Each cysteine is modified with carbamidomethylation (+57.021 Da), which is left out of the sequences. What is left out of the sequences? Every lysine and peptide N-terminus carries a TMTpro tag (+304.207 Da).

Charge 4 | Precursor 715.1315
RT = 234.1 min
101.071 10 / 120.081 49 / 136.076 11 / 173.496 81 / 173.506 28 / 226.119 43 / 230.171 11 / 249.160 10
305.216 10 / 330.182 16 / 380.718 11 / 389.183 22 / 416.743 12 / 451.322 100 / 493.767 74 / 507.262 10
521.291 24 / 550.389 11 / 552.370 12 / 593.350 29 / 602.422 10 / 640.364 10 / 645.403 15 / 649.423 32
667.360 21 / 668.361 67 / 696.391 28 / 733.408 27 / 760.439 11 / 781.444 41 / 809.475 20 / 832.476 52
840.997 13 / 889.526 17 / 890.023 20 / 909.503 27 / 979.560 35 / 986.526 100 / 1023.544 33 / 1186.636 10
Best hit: DTFLQNPQYIFTVPEDGHK
Confidence: 0.99
Chemical formula: C119[13C]14H199N27[15N]4O38 | Monoisotopic mass: 2856.4943 Da | Precursor error: +0.9 ppm | Bonds covered: 11 of 18 | Protein's organism: Mus musculus
Fragment ions: 101.071 is imm. Q, 120.081 is imm. F, 136.076 is imm. Y, 226.119 is internal-PQ, 305.216 is cleaved tag, 380.718 is y4 2+, 389.183 is internal-PQY, 451.322 is y1, 493.767 is y6 2+, 521.291 is b2, 640.364 is a3, 645.403 is y3, 667.360 is y9 2+, 668.361 is b3, 781.444 is b4, 909.503 is b5, 986.526 is y6, 1023.544 is b6, 1186.636 is y8

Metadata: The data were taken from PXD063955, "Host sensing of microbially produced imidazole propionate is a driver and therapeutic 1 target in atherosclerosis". Material from Mus musculus was analysed. Enzymatic digestion was performed using trypsin. Acquired on Orbitrap Fusion with HCD.